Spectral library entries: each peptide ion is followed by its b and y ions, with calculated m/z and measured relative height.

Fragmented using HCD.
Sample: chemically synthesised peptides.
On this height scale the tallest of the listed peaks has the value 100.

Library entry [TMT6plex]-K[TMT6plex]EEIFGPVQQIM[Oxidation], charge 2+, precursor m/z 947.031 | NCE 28
(166.0532,15%) = y1+
(279.1373,21%) = y2+
(407.1959,6%) = y3+
(535.2545,8%) = y4+
(581.8472,7%) = b6++
(587.4281,3%) = b1+
(630.3737,4%) = b7++
(679.9078,19%) = b8++
(716.4707,3%) = b2+
(731.3756,5%) = y6+
(743.9371,42%) = b9++
(788.3971,7%) = y7+
(807.9664,100%) = b10++
(845.5133,7%) = b3+
(864.5084,53%) = b11++
(935.4655,2%) = y8+
(958.5974,12%) = b4+
(1105.6658,12%) = b5+
(1162.6873,8%) = b6+
(1358.8083,11%) = b8+
(1486.8669,7%) = b9+
(1614.9255,2%) = b10+

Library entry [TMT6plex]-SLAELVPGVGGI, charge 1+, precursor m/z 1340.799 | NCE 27
(430.2863,2%) = b2+
(499.2875,17%) = y6+
(501.3234,3%) = b3+
(598.3559,2%) = y7+
(630.3660,8%) = b4+
(743.4501,27%) = b5+
(842.5185,100%) = b6+
(996.5927,2%) = b8+
(1095.6611,9%) = b9+
(1152.6826,2%) = b10+

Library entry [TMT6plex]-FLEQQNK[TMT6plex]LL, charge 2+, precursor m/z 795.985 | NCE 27
(377.2386,23%) = b1+
(490.3227,17%) = b2+
(602.4438,5%) = y3+
(619.3653,24%) = b3+
(673.8953,51%) = b7++
(730.4373,100%) = b8++
(747.4238,8%) = b4+
(844.5453,9%) = y5+
(875.4824,6%) = b5+
(972.6039,14%) = y6+
(989.5254,3%) = b6+
(1101.6465,9%) = y7+
(1214.7306,13%) = y8+

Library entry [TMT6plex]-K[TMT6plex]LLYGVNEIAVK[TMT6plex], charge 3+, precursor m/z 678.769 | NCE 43
(294.2177,36%) = b1++
(350.7597,62%) = b2++
(376.2757,100%) = y1+
(407.3018,83%) = b3++
(475.3441,62%) = y2+
(488.8334,48%) = b4++
(517.3442,100%) = b5++
(546.3813,85%) = y3+
(566.8784,28%) = b6++
(587.4281,25%) = b1+
(623.8998,52%) = b7++
(659.4653,22%) = y4+
(688.4211,30%) = b8++
(700.5121,16%) = b2+
(744.9631,4%) = b9++
(788.5079,6%) = y5+
(813.5963,13%) = b3+
(902.5508,7%) = y6+
(976.6595,8%) = b4+
(1033.6810,10%) = b5+
(1058.6407,3%) = y8+
(1132.7494,3%) = b6+
(1221.7041,3%) = y9+
(1246.7924,2%) = b7+
(1375.8350,2%) = b8+

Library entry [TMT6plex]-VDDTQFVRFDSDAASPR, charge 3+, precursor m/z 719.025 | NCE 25
(501.2780,100%) = y5+
(559.2925,67%) = b3+
(726.8697,33%) = b10++
(798.8919,67%) = y14++
(827.8992,67%) = b12++

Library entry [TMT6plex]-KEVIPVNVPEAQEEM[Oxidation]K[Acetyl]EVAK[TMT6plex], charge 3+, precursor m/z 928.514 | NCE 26
(376.2757,59%) = y1+
(398.7601,7%) = b5++
(447.3128,63%) = y2+
(487.3078,5%) = b2+
(505.3158,26%) = b7++
(546.3813,35%) = y3+
(554.8500,70%) = b8++
(586.3762,16%) = b3+
(675.4238,34%) = y4+
(699.4603,100%) = b4+
(831.9669,6%) = b13++
(838.4241,100%) = y12++
(845.5294,13%) = y5+
(887.9584,9%) = y13++
(895.5814,17%) = b6+
(896.4882,49%) = b14++
(992.5648,15%) = y6+
(1009.6243,15%) = b7+
(1043.0404,8%) = y16++
(1055.0586,9%) = b16++
(1108.6927,76%) = b8+
(1119.5800,8%) = b17++
(1121.6074,17%) = y7+
(1169.1141,7%) = b18++
(1250.6500,14%) = y8+
(1378.7085,7%) = y9+
(1405.8252,8%) = b11+
(1675.8411,17%) = y12+

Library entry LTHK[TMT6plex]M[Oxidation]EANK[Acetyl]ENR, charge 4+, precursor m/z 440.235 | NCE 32
(175.1190,21%) = y1+
(215.1390,6%) = b2+
(289.1619,100%) = y2+
(294.6586,13%) = y4++
(352.1979,9%) = b3+
(355.2315,18%) = b4++
(418.2045,76%) = y3+
(428.7492,18%) = b5++
(447.5780,7%) = b9+++
(469.5802,4%) = y9+++
(493.2705,36%) = b6++
(528.7891,31%) = b7++
(548.9490,4%) = y11+++
(585.8105,74%) = b8++
(588.3100,25%) = y4+
(670.8633,8%) = b9++
(702.3529,8%) = y5+
(709.4558,4%) = b4+

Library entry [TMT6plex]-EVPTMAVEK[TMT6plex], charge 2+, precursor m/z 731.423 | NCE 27
(359.2128,45%) = b1+
(376.2757,28%) = y1+
(458.2812,100%) = b2+
(502.7860,2%) = y7++
(505.3183,14%) = y2+
(552.3203,5%) = y8++
(555.3340,2%) = b3+
(604.3867,9%) = y3+
(675.4238,11%) = y4+
(787.4221,6%) = b5+
(806.4644,4%) = y5+
(858.4592,7%) = b6+
(907.5120,4%) = y6+
(957.5276,6%) = b7+
(1004.5648,63%) = y7+
(1086.5703,7%) = b8+
(1103.6332,9%) = y8+

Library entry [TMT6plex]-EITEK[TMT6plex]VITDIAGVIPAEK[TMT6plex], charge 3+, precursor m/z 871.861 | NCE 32
(337.2077,12%) = y4++
(359.2128,5%) = b1+
(376.2757,10%) = y1+
(393.7498,3%) = y5++
(472.2969,3%) = b2+
(505.3183,5%) = y2+
(530.3262,5%) = b5++
(573.3445,1%) = b3+
(576.3555,4%) = y3+
(579.8604,15%) = b6++
(636.4024,20%) = b7++
(673.4082,100%) = y4+
(686.9262,10%) = b8++
(702.3871,2%) = b4+
(744.4397,71%) = b9++
(786.4922,21%) = y5+
(800.9818,32%) = b10++
(836.5003,38%) = b11++
(865.0110,54%) = b12++
(885.5607,4%) = y6+
(914.5452,52%) = b13++
(942.5822,15%) = y7+
(956.5978,1%) = y14++
(971.0873,36%) = b14++
(1013.6193,11%) = y8+
(1071.6429,2%) = y16++
(1126.7034,6%) = y9+
(1128.1849,2%) = y17++
(1241.7302,1%) = y10+
(1342.7780,2%) = y11+

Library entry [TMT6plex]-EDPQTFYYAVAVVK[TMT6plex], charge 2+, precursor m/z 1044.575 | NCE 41
(359.2128,22%) = b1+
(376.2757,31%) = y1+
(474.2397,100%) = b2+
(475.3441,20%) = y2+
(571.2925,3%) = b3+
(574.4125,10%) = y3+
(645.4497,13%) = y4+
(699.3511,9%) = b4+
(744.5181,5%) = y5+
(800.3987,10%) = b5+
(815.5552,4%) = y6+
(947.4672,12%) = b6+
(978.6185,3%) = y7+
(1110.5305,8%) = b7+
(1273.5939,3%) = b8+
(1344.6310,2%) = b9+
(1443.6993,1%) = b10+

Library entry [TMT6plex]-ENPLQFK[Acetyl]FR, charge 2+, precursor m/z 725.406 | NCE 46
(175.1190,63%) = y1+
(322.1874,17%) = y2+
(359.2128,61%) = b1+
(473.2557,100%) = b2+
(492.2929,10%) = y3+
(570.3085,24%) = b3+
(639.3613,14%) = y4+
(683.3926,38%) = b4+
(767.4199,6%) = y5+
(811.4511,36%) = b5+
(958.5195,6%) = b6+
(977.5567,21%) = y7+
(1091.5996,15%) = y8+

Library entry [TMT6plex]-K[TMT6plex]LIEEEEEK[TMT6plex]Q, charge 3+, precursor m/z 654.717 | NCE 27
(147.0764,100%) = y1+
(294.2177,11%) = b1++
(350.7597,34%) = b2++
(407.3018,89%) = b3++
(471.8231,69%) = b4++
(504.3343,34%) = y2+
(536.3444,66%) = b5++
(600.8657,69%) = b6++
(633.3769,37%) = y3+
(665.3870,66%) = b7++
(729.9083,31%) = b8++
(762.4195,26%) = y4+
(891.4621,20%) = y5+
(1020.5047,14%) = y6+
(1149.5472,17%) = y7+

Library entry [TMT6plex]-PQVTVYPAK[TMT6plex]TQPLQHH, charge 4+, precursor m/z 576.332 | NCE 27
(156.0768,18%) = y1+
(293.1357,6%) = y2+
(316.1692,3%) = y5++
(421.1942,2%) = y3+
(455.2816,12%) = b2+
(462.5999,12%) = y10+++
(516.9543,9%) = y11+++
(534.2783,1%) = y4+
(554.3500,12%) = b3+
(609.3513,4%) = y8++
(631.3311,24%) = y5+
(644.8698,6%) = y9++
(655.3976,23%) = b4+
(693.3962,100%) = y10++
(721.9422,1%) = b9++
(754.4661,48%) = b5+
(772.4661,1%) = b10++
(774.9279,20%) = y11++
(824.4620,7%) = y12++
(836.4954,2%) = b11++
(860.4373,2%) = y7+
(874.9859,2%) = y13++
(917.5294,10%) = b6+

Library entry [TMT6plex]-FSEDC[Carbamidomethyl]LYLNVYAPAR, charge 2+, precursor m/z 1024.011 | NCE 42
(175.1190,93%) = y1+
(246.1561,7%) = y2+
(343.2088,60%) = y3+
(377.2386,69%) = b1+
(414.2459,34%) = y4+
(464.2707,29%) = b2+
(577.3093,22%) = y5+
(593.3132,32%) = b3+
(676.3777,16%) = y6+
(708.3402,100%) = b4+
(790.4206,15%) = y7+
(868.3708,79%) = b5+
(903.5047,11%) = y8+
(981.4549,82%) = b6+
(1066.5680,16%) = y9+
(1144.5182,39%) = b7+
(1179.6521,8%) = y10+
(1257.6023,13%) = b8+
(1339.6827,27%) = y11+
(1371.6453,12%) = b9+
(1454.7097,5%) = y12+
(1670.7843,2%) = y14+